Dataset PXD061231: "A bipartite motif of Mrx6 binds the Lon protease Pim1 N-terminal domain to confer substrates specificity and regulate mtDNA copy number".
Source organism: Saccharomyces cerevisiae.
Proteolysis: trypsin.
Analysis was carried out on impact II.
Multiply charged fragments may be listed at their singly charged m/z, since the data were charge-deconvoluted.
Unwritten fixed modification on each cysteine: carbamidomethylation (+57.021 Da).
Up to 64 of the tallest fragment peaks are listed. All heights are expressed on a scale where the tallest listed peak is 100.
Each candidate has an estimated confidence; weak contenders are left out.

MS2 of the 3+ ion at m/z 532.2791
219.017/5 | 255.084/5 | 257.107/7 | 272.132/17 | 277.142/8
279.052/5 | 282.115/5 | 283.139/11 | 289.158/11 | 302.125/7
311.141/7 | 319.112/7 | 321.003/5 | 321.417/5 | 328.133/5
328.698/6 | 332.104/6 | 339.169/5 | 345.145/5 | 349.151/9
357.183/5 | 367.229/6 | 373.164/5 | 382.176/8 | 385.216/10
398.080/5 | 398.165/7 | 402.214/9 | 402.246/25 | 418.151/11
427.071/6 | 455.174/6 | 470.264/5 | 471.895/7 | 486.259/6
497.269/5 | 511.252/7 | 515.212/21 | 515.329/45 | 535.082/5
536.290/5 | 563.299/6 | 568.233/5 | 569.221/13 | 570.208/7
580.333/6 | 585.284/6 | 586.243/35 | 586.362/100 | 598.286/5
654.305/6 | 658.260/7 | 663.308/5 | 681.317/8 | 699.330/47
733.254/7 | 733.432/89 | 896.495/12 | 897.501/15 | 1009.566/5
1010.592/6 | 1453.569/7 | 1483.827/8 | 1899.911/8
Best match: TSDNPALYFALLNR 0.99
Chemical formula: C72H111N19O22
Backbone bonds with an ion: 9 of 13
Organism: Saccharomyces cerevisiae
Ions assigned:
272.132,y2-NH3
283.139,internal-NPA
289.158,y2
367.229,y6²⁺
382.176,internal-YFA
385.216,y3-NH3
398.165,internal-DNPA
402.246,y3
418.151,b4
515.212,b5
515.329,y4
568.233,b6-H2O
569.221,b6-NH3
586.243,b6
586.362,y5
681.317,b7-H2O
699.330,b7
733.432,y6
896.495,y7
1009.566,y8